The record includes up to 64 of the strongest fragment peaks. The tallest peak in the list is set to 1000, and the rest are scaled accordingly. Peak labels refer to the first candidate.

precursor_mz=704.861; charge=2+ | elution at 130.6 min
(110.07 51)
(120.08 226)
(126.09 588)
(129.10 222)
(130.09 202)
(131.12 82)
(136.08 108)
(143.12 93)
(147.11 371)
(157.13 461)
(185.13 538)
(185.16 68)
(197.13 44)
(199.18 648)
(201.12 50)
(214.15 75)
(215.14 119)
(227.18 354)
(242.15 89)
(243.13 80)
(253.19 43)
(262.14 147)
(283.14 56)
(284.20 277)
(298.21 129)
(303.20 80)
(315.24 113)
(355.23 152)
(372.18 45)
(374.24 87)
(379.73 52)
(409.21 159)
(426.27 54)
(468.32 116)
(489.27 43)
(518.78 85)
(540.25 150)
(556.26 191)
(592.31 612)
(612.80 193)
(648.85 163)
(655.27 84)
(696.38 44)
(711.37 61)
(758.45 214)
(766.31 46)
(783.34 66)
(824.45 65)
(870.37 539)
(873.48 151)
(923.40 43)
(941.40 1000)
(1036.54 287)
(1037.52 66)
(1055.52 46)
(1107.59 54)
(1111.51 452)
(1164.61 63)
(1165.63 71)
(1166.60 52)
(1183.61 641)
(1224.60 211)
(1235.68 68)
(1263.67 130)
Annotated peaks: y1+ 147.11 | y2+ 262.14 | y3+ 409.21 | y4+ 540.25 | y5+ 655.27 | y6+ 783.34 | y7+ 870.37 | y8+ 941.40 | y9+ 1111.51 | y9++ 556.26 | y10+ 1224.60 | y10++ 612.80 | b2+ 185.13 | b3+ 298.21 | b4+ 468.32 | y1-H2O+ 129.10 | y1-NH3+ 130.09 | y6-NH3+ 766.31 | y8-H2O+ 923.40 | a2+ 157.13 | LL-CO internal 199.18 | K[Acetyl]A-CO internal 214.15 | LL internal 227.18 | K[Acetyl]A internal 242.15 | LK[Acetyl] internal 284.20 | LK[Acetyl]A internal 355.23 | imm F 120.08 | imm K(ac)-NH3 126.09 | imm K(ac) 143.12
Possible sequences: {"ALLK[Acetyl]ASQDMFDK": 0.99}
PTMs: acetylation on K4 | Formula: C62H101N15O20S | Monoisotopic mass: 1407.7068 Da | Bond coverage: 10 of 11 | Protein's organism: Homo sapiens | Order not shown by the fragments: A1-L2

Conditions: The sample comes from Homo sapiens. Enzyme: trypsin. The fragments were produced by HCD.